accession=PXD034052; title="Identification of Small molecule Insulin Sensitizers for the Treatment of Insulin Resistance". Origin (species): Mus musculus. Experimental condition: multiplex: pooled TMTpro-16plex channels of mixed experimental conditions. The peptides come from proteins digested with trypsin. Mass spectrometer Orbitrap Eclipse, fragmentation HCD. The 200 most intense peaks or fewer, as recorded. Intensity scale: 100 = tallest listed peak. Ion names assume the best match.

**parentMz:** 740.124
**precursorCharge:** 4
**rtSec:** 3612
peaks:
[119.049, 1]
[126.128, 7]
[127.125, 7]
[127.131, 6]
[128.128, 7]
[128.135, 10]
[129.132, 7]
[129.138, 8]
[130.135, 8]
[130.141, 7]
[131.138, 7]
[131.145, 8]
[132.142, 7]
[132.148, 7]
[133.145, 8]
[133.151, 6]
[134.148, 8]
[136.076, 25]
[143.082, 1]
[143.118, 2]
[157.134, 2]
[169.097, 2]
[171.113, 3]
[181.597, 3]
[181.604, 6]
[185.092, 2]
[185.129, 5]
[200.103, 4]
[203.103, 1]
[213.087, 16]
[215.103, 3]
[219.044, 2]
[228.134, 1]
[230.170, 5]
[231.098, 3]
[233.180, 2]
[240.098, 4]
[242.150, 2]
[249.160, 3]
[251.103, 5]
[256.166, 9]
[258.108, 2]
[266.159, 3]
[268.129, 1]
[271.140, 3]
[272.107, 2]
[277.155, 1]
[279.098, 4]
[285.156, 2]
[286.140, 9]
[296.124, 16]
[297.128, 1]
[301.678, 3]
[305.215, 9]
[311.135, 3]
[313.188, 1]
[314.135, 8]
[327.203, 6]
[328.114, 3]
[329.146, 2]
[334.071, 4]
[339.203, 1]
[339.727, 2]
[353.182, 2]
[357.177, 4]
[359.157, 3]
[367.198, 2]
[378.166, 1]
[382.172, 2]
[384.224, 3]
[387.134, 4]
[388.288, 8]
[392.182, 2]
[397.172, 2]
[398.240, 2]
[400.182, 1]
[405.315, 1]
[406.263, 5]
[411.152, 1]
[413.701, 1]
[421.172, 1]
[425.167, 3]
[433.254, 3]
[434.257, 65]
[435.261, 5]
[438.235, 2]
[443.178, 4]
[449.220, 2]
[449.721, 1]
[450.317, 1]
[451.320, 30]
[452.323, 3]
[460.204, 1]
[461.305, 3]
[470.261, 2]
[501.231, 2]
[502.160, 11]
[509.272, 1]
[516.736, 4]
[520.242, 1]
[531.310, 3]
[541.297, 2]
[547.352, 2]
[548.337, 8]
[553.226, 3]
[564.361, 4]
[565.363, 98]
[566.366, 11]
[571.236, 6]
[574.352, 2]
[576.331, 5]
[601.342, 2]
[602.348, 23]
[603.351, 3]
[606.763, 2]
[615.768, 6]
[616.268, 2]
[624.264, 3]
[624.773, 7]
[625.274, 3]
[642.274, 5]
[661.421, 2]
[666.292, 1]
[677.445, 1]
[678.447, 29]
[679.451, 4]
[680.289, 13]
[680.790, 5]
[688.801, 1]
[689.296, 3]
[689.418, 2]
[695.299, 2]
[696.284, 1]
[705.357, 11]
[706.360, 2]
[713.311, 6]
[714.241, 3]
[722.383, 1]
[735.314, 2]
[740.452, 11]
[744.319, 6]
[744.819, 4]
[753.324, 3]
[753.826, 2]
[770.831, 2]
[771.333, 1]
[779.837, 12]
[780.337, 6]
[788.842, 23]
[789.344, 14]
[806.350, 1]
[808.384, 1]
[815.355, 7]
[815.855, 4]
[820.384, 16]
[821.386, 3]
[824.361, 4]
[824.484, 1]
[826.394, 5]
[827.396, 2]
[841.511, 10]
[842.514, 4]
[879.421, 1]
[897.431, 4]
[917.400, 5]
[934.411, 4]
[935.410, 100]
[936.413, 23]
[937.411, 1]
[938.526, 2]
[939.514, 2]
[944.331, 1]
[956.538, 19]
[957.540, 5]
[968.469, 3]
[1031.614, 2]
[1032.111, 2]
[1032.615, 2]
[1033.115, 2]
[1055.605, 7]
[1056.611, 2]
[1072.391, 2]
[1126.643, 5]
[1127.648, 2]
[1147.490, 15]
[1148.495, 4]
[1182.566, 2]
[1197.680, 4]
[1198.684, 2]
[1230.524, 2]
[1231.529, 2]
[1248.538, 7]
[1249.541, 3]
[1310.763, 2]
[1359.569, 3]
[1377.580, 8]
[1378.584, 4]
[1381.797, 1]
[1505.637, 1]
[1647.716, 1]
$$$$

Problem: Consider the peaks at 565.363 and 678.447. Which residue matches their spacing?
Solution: The gap equals 113.084 and corresponds to leucine or isoleucine (L/I), which has a residue mass of 113.084.

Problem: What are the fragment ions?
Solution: 451.320 [y(1)], 565.363 [y(2)], 678.447 [y(3)], 339.727 [y(3)++], 841.511 [y(4)], 956.538 [y(5)], 1055.605 [y(6)], 1126.643 [y(7)], 1197.680 [y(8)], 1310.763 [y(9)], 1381.797 [y(10)], 434.257 [b(1)], 531.310 [b(2)], 602.348 [b(3)], 705.357 [b(4)], 820.384 [b(5)], 935.410 [b(6)], 1147.490 [b(8)], 1248.538 [b(9)], 1377.580 [b(10)], 1505.637 [b(11)], 1647.716 [b(13)], 547.352 [y(2)-H2O], 548.337 [y(2)-NH3], 661.421 [y(3)-NH3], 824.484 [y(4)-NH3], 938.526 [y(5)-H2O], 939.514 [y(5)-NH3], 470.261 [y(5)-NH3++], 917.400 [b(6)-H2O], 1230.524 [b(9)-H2O], 1359.569 [b(10)-H2O], 406.263 [a(1)], 574.352 [a(3)], 143.082 [AA internal], 143.118 [AV-CO internal], 157.134 [AL-CO internal], 169.097 [PA internal], 171.113 [AV internal], 185.092 [DP-CO internal], 185.129 [AL internal], 200.103 [QA internal], 203.103 [TE-CO internal], 213.087 [DP internal], 215.103 [VD internal], 219.044 [CD internal], 228.134 [IN internal], 231.098 [TE internal], 240.098 [EQ-H2O internal], 242.150 [AAV internal], 249.160 [YI-CO internal], 251.103 [DY-CO internal], 256.166 [AAL internal], 258.108 [EQ internal], 271.140 [QAA internal], 272.107 [PAC internal], 277.155 [YI internal], 279.098 [DY internal], 286.140 [AVD internal], 296.124 [PDT-H2O internal], 311.135 [EQA-H2O internal], 314.135 [PDT internal], 327.203 [AALA internal], 328.114 [DDP internal], 329.146 [EQA internal], 334.071 [CDD internal], 357.177 [AAVD internal], 359.157 [TEQ internal], 378.166 [VDY internal], 384.224 [QAAL internal], 387.134 [PACD internal], 392.182 [DYI internal], 400.182 [EQAA internal], 443.178 [PDTE internal], 502.160 [PACDD internal], 571.236 [PDTEQ internal], 642.274 [PDTEQA internal], 136.076 [immonium Y], 305.215 [intact tag], 126.128 [tag reporter], 127.125 [tag reporter], 127.131 [tag reporter], 128.128 [tag reporter], 128.135 [tag reporter], 129.132 [tag reporter], 129.138 [tag reporter], 130.135 [tag reporter], 130.141 [tag reporter], 131.138 [tag reporter], 131.145 [tag reporter], 132.142 [tag reporter], 132.148 [tag reporter], 133.145 [tag reporter], 133.151 [tag reporter], 134.148 [tag reporter], 297.128 [PDT-H2O internal isotope], 435.261 [b(1) isotope], 452.323 [y(1) isotope], 566.366 [y(2) isotope], 603.351 [b(3) isotope], 679.451 [y(3) isotope], 706.360 [b(4) isotope], 821.386 [b(5) isotope], 842.514 [y(4) isotope], 936.413 [b(6) isotope], 937.411 [b(6) 2nd isotope], 957.540 [y(5) isotope], 1056.611 [y(6) isotope], 1127.648 [y(7) isotope], 1148.495 [b(8) isotope], 1198.684 [y(8) isotope], 1231.529 [b(9)-H2O isotope], 1249.541 [b(9) isotope], 1378.584 [b(10) isotope]

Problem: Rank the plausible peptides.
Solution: (+304.21)-EPACDDPDTEQAALAAVDYINK(+304.21)
Match confidence: almost certain

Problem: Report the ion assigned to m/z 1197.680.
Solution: The m/z 1197.680 peak is y(8), meaning the last 8 residues (AAVDYINK), charge 1+.